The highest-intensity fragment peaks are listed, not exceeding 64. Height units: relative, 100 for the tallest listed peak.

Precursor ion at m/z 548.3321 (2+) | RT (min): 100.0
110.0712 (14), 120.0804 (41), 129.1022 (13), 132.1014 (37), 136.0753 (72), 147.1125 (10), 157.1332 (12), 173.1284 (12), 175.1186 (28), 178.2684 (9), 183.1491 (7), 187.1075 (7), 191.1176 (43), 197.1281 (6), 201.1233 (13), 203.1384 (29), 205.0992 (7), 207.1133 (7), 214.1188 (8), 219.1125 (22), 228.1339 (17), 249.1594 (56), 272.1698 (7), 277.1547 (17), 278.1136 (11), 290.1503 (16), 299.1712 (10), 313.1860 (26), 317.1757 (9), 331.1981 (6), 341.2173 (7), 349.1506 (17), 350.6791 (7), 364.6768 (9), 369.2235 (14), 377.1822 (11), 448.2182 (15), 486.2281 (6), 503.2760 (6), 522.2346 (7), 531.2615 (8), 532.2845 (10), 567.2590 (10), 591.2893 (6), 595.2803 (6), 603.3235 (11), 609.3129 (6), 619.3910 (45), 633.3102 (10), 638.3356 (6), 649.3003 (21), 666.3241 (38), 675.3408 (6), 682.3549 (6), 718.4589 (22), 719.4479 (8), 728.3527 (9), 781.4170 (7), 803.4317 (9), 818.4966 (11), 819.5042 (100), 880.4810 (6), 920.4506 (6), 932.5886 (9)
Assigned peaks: 175.1186 (y1); 619.3910 (y5); 718.4589 (y6); 819.5042 (y7); 932.5886 (y8); 277.1547 (b2); 249.1594 (a2); 120.0804 (F immonium); 136.0753 (Y immonium)
Assignment: YLTVAIIFR
Probability: 99%
Chemical formula: C54H86N12O12
Calculated monoisotopic mass: 1094.6488 Da
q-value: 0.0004
Order taken from the database: A5-F8

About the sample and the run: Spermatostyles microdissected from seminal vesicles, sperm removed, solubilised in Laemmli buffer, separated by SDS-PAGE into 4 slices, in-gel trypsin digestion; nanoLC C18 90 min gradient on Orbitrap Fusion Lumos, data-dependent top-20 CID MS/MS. Recorded for this sample: organism: Cuerna striata; material: spermatostyles (pooled from several males); extract: SDS-PAGE gel slice, in-gel tryptic digest; fraction: gel slice 3. Digested with trypsin. MS/MS acquired on Orbitrap Fusion Lumos.